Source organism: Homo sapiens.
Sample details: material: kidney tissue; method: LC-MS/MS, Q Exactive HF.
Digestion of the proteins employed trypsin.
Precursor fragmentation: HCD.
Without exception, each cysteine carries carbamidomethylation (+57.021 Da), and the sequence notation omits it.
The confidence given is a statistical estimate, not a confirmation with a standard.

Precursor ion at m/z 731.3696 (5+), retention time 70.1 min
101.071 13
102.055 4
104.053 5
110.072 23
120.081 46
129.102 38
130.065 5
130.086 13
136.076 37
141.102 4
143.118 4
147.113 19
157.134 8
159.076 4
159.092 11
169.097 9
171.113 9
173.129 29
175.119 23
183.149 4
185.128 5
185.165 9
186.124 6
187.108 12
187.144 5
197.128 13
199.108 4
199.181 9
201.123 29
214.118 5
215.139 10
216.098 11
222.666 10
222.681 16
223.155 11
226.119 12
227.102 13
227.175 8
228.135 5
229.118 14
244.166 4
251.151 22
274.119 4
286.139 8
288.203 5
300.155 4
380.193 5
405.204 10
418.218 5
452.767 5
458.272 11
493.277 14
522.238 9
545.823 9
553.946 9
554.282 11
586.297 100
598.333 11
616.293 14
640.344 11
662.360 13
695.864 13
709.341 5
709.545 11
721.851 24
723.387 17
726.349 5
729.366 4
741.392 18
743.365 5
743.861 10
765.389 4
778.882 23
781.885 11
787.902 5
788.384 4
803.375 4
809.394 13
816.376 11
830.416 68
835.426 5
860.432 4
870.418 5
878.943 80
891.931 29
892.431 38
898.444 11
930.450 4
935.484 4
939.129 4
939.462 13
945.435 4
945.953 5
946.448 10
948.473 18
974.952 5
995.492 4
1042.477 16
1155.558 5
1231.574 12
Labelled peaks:
y1 +R: 175.119
y2 +L: 288.203
y4 +FY: 598.333
y8: 898.444
y14 2+: 781.885
y15 2+ +P: 830.416
y15 3+: 553.946
y16 2+ +P: 878.943
y16 3+: 586.297
b2 +HL: 251.151
b3 +E: 380.193
b4 +I: 493.277
b5 +F: 640.344
b6 +T: 741.392
b16 2+: 743.365
b17 2+ +A: 778.882
b19 2+ +PE: 891.931
b20 2+ +L: 948.473
y7-H2O: 809.394
y7-H2O 2+: 405.204
b6-H2O: 723.387
b20-H2O 2+: 939.462
a2: 223.155
int AP-CO: 141.102
int AP: 169.097
int TP-CO: 171.113
int TP: 199.108
int QP: 226.119
int PE: 227.102
immonium Q: 101.071
immonium E: 102.055
immonium H: 110.072
immonium F: 120.081
immonium Y: 136.076
y15 3+ isotope: 554.282
b16 2+ isotope: 743.861
b19 2+ isotope: 892.431
ID: HLEIFTPPGGGGHGGAAPELPPAQPRPDAGGDFYLR with an M+1 precursor
Estimated confidence: fairly high, 90%
Elemental formula: C165H243N47O48; Bond coverage: 15 of 35; Protein: Forkhead box protein K2 (FOXK2, Q01167); Residues: 79-114; Neutral mass: 3651.812 Da (M+1 peak); Residues whose order the peaks leave open: H1-L2, P7-A16, P18-E19, A23-D28, A29-D32, F33-Y34